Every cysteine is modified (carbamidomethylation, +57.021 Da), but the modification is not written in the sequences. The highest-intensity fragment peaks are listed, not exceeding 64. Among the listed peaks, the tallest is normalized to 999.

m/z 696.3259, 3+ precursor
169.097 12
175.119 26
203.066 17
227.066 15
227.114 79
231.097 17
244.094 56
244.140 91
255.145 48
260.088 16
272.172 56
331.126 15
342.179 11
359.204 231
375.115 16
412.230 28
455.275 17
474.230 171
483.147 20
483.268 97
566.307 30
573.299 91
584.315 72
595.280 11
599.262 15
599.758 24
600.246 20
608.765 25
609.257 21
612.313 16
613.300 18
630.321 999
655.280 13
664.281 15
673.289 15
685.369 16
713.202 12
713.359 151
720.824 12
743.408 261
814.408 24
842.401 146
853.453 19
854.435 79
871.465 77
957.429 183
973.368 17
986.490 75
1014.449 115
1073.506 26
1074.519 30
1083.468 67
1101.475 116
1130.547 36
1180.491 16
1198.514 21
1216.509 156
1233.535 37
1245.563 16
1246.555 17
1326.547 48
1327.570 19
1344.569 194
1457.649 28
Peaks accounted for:
- 169.097: PA internal
- 175.119: y1
- 203.066: SD internal
- 227.114: b2-17
- 231.097: TE internal
- 244.094: DQ internal
- 244.140: b2
- 255.145: y2-17
- 260.088: DGS internal
- 272.172: y2
- 331.126: SDQ internal
- 342.179: y3-17
- 359.204: y3
- 375.115: DGSD internal
- 412.230: b4
- 455.275: a5
- 474.230: y4
- 483.268: b5
- 566.307: b6-18
- 573.299: y5
- 584.315: b6
- 599.758: b12-18^2
- 600.246: b12-17^2
- 612.313: y6-18
- 613.300: y6-17
- 630.321: y6
- 664.281: b13-17^2
- 713.359: b7
- 743.408: y7
- 814.408: a8
- 842.401: b8
- 853.453: y8-18
- 854.435: y8-17
- 871.465: y8
- 957.429: b9
- 986.490: y9
- 1014.449: b10
- 1083.468: b11-18
- 1101.475: b11
- 1130.547: y11
- 1216.509: b12
- 1245.563: y12
- 1326.547: b13-18
- 1344.569: b13
- 1457.649: b14
Candidate: SRPAATEEDGSDQIGVDSPR
ID confidence: 0.99
Modified residues: none | Elemental formula: C83H135N27O36 | Precursor error: -0.2 ppm | Matched intensity: 92% | Backbone bonds with an ion: 17 of 19 | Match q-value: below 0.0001 | Observed mass: 2085.956 Da

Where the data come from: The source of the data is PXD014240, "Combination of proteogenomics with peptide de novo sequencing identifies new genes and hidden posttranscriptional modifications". Sample organism: Sordaria macrospora. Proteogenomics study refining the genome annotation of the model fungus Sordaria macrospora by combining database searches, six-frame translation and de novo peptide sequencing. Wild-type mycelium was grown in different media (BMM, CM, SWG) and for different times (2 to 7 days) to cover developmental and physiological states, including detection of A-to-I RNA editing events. The sample: strain: R19027 (wild type); genotype: wild type; genome: PRJNA391581; material: mycelium; time: 7 days; medium: BMM liquid medium; method: trypsin digestion, pH 8. Proteolysis: trypsin.